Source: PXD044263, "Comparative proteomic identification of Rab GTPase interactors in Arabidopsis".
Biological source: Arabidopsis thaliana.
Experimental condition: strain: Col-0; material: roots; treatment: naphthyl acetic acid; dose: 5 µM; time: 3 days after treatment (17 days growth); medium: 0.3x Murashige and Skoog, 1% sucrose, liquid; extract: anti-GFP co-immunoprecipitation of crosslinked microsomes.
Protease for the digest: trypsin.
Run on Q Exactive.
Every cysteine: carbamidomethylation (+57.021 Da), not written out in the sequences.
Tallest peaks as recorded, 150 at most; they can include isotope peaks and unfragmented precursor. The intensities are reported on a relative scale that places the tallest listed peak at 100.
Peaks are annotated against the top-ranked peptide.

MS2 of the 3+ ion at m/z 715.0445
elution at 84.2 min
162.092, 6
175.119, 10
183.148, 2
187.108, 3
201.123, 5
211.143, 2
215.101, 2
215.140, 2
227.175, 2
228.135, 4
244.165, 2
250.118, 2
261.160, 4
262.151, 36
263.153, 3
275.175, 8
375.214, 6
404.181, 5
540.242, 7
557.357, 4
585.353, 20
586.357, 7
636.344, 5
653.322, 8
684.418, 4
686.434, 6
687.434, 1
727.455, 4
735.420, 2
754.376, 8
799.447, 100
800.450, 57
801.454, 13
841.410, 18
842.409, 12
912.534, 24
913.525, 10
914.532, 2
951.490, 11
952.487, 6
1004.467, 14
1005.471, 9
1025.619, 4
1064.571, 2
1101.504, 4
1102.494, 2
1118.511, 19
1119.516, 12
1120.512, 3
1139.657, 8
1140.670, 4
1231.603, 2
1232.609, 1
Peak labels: 175.119 y1; 262.151 y2; 540.242 y4; 653.322 y5; 754.376 y6; 841.410 y7; 1004.467 y8; 1118.511 y9; 1231.603 y10; 375.214 b3; 585.353 b5; 684.418 b6; 799.447 b7; 912.534 b8; 1025.619 b9; 1139.657 b10; 557.357 a5; 183.148 int PL-CO; 187.108 int VD-CO; 211.143 int PL; 215.101 int VD; 215.140 int TL; 227.175 int II; 228.135 int IN; 263.153 y2+i; 586.357 b5+i; 800.450 b7+i; 801.454 b7+2i; 842.409 y7+i; 1005.471 y8+i; 1119.516 y9+i; 1120.512 y9+2i; 1140.670 b10+i; 1232.609 y10+i
Candidate: RFAPLVDIINYSTLYDSR (prob. 99%)
Mods: none
Formula: C98H151N25O29
Calculated monoisotopic mass: 2142.1110 Da
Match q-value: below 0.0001
Residues the ladder does not order: R1-A3, P4-L5, Y15-D16